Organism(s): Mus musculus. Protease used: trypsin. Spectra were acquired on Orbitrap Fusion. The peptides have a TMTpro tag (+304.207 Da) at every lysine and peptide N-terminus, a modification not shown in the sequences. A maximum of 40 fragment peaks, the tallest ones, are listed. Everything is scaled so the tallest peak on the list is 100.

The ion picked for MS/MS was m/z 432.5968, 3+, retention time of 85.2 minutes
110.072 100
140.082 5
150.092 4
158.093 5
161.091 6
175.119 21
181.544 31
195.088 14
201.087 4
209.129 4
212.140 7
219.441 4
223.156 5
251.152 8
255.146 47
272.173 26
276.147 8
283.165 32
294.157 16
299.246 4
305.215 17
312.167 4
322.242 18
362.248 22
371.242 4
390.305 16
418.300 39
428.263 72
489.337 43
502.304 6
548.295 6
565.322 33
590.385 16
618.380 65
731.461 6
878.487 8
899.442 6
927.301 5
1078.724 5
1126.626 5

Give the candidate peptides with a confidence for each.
{"LAEIHGVPR": "secure"}

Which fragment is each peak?
imm(H) 110.07 | y1-NH3 158.09 | y1 175.12 | HG internal 195.09 | AE internal 201.09 | IH-CO internal 223.16 | IH internal 251.15 | y2-NH3 255.15 | y2 272.17 | y5++ 283.17 | HGV internal 294.16 | cleaved tag 305.22 | y3 371.24 | a1 390.31 | b1 418.30 | y4 428.26 | b2 489.34 | y5-NH3 548.30 | y5 565.32 | a3 590.39 | b3 618.38 | b4 731.46 | y8 878.49

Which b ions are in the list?
b1, b2, b3 and b4.

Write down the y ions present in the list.
y1, y2, y3, y4, y5 and y8.